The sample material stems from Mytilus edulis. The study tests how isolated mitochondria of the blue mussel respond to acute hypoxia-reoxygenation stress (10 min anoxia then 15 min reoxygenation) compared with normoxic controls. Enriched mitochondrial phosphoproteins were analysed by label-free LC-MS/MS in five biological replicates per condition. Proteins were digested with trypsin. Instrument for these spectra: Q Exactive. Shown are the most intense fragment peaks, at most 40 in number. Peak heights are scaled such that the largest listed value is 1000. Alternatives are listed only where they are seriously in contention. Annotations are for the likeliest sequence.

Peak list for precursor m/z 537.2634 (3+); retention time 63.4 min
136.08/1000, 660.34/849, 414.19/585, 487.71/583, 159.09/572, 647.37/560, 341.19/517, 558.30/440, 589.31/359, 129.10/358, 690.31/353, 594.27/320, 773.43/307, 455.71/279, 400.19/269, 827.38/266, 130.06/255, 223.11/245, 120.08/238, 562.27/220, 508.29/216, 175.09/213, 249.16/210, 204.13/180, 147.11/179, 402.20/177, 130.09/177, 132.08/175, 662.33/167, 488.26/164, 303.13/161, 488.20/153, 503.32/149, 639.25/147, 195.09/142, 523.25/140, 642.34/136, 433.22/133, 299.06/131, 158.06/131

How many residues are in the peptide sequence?
Its length is 14 residues.

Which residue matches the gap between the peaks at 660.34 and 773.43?
The interval measures 113.09 and matches leucine or isoleucine (L/I), residue mass 113.08.

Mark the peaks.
{"136.08": "imm. Y", "660.34": "y6", "159.09": "imm. W", "341.19": "y3", "589.31": "y5", "129.10": "y1-H2O", "773.43": "y7", "120.08": "imm. F", "204.13": "y2", "147.11": "y1", "130.09": "y1-NH3", "488.26": "y4"}

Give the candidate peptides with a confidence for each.
WSQQGSYLATFHGK, 99%

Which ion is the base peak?
The signal at m/z 136.08 is annotated imm. Y: the immonium ion of tyrosine.

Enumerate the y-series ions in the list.
y1, y2, y3, y4, y5, y6 and y7.

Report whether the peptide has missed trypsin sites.
No missed cleavages.